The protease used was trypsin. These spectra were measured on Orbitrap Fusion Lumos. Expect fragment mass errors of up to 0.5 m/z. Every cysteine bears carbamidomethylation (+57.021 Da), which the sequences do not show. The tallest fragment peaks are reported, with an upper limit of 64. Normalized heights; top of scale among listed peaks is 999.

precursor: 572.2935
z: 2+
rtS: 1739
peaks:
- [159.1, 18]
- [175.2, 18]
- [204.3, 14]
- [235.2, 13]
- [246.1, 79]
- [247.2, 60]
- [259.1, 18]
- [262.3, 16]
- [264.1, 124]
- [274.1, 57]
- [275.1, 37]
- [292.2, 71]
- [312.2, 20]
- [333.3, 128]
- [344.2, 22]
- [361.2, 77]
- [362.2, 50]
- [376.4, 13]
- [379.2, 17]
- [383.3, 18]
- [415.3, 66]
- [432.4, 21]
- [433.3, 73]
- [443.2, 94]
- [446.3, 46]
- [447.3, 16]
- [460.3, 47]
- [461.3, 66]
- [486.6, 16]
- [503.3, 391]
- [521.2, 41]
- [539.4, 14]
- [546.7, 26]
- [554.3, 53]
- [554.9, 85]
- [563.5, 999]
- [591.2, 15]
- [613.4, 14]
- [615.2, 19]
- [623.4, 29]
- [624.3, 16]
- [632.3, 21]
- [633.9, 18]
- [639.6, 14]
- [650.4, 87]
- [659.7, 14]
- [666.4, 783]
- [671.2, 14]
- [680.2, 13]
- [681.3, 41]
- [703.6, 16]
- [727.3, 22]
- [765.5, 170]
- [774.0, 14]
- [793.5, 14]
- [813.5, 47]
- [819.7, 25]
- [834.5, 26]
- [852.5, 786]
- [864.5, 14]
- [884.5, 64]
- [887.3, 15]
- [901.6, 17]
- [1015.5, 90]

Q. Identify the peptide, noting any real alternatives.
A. QYSVYGIASR, confident

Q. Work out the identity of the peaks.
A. 563.5 is prec-H2O++, 852.5 is y8, 666.4 is y6, 503.3 is y5, 765.5 is y7, 333.3 is y3, 264.1 is a2, 1015.5 is y9, 361.2 is b3-H2O, 292.2 is b2, 461.3 is b4-NH3, 274.1 is b2-H2O, 460.3 is b4-H2O, 446.3 is y4, 681.3 is b6-NH3, 623.4 is b5-H2O, 834.5 is y8-H2O, 447.3 is y4 isotope

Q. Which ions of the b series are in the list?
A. b2.

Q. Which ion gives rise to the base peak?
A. At m/z 563.5 the ion is prec-H2O++, which denotes the whole peptide after loss of water.